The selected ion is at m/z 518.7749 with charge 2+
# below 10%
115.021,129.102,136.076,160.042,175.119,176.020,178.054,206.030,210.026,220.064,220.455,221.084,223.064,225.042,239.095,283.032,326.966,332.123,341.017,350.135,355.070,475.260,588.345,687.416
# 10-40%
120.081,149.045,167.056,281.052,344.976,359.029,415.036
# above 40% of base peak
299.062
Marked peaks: 175.119 y1 +R; 475.260 y5; 588.345 y6 +I; 687.416 y7 +V; 350.135 b3 +DSF; 332.123 b3-H2O; 120.081 imm(F)
Assignment: DSFVIASAAR (probable, 90%)
Mods: none; Calculated mass: 1035.5349 Da; Matched intensity: 9%; Cleavages seen: 4 of 9; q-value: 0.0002

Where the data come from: Digestion of the proteins employed trypsin. Mass spectrometer: Orbitrap Fusion. Multiply charged fragments may be listed at their singly charged m/z, since the data were charge-deconvoluted.